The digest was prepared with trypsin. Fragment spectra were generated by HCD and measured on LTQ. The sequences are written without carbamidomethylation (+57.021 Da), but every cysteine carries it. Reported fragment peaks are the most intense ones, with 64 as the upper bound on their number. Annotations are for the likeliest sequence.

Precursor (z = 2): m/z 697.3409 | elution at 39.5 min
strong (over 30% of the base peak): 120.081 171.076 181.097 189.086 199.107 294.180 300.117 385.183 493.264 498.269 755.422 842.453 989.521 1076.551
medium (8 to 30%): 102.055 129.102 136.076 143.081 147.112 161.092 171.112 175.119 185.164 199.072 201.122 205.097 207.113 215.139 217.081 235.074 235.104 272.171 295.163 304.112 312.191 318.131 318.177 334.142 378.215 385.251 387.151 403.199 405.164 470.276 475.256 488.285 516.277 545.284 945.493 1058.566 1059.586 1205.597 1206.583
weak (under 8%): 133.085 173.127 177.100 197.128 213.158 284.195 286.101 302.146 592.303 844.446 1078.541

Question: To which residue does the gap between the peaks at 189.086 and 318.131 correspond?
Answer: Gap: 129.045 | Match: glutamate (E) | Residue mass: 129.043

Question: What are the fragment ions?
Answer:
175.119,y1+ +R
272.171,y2+ +P
385.251,y3+ +L
545.284,y4+ +C
755.422,y6+ +PI
378.215,y6++
842.453,y7+ +S
989.521,y8+ +F
1076.551,y9+ +S
1205.597,y10+ +E
189.086,b2+ +TS
318.131,b3+ +E
405.164,b4+ +S
171.076,b2-H2O+
300.117,b3-H2O+
387.151,b4-H2O+
161.092,a2+
199.072,internal SE-H2O
217.081,internal SE
286.101,internal SES-H2O
304.112,internal SES
102.055,immonium E
120.081,immonium F

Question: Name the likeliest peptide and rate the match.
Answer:
1) TSESFSPICLPR [very high, 99%]